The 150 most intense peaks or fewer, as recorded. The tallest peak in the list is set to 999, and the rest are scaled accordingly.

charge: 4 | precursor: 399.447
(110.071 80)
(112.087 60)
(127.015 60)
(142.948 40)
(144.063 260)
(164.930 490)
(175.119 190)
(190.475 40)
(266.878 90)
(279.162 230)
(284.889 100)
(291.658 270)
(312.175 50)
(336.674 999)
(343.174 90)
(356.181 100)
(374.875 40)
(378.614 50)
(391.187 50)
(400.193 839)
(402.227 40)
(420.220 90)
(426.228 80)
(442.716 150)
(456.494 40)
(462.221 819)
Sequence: RRPGDEPDDRPER
Chance of being right: 90%
PTMs: none
Molecular formula: C63H103N25O24
Calculated mass: 1593.7608 Da
Intensity explained: 53%
Backbone bonds with an ion: 5 of 12
Order not shown by the fragments: R1-D5, P7-D8, R10-E12
Peaks accounted for:
| m/z | ion |
|---|---|
| 112.087 | imm. R-NH3 |
| 175.119 | y1 |
| 279.162 | y4^2 |
| 291.658 | b5^2 |
| 336.674 | y5^2 |
| 356.181 | b6^2 |
| 442.716 | y7^2 |
| 462.221 | b8^2 |

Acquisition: The material is from Mus musculus. Sample details: material: brain. The proteins underwent trypsin digestion. Acquisition was done on Q Exactive.